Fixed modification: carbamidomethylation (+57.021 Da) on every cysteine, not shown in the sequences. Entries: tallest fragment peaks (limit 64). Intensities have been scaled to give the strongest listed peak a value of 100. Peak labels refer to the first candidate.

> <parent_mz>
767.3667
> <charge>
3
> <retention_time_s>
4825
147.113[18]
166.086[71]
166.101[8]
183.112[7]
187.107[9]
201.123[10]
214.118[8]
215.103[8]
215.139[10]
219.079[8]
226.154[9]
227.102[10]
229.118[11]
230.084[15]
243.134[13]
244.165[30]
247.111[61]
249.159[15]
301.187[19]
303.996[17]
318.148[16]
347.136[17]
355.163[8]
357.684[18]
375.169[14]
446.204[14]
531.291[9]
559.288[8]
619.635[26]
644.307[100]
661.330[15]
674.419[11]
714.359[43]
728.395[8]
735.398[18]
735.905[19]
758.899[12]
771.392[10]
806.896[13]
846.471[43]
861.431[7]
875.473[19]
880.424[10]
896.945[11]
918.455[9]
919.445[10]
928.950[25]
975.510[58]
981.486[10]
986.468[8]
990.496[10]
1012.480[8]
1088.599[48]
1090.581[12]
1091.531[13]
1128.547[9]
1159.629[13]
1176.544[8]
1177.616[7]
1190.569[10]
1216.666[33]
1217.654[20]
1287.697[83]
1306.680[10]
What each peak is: {"y1+ +K": 147.113, "y2+ +P": 244.165, "y7+": 714.359, "y7++": 357.684, "y8+ +F": 861.431, "y9+ +G": 918.455, "y12+ +SNG": 1176.544, "b2+ +EL": 243.134, "y2-H2O+": 226.154, "a2+": 215.139}
Peptide: ELLDLGEPEQSNGGFPCAAAPK
Estimated probability: 90%
Molecular formula: C99H154N26O35S | Calculated mass: 2299.0791 Da | Precursor mass error: -0.3 ppm | Explained intensity: 13% | Cleavages seen: 7 of 21 | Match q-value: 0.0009 | From protein: Endophilin-A2 (SH3GL1, Q2KJA1) | Order not fixed by the main ion series: E1-L2, L3-Q10, S11-G13, P16-A20

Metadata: Species sampled: Bos taurus. Sample details: material: testes parenchyma. Digested with trypsin. The mass spectrometer used was Q Exactive, with HCD as the fragmentation method.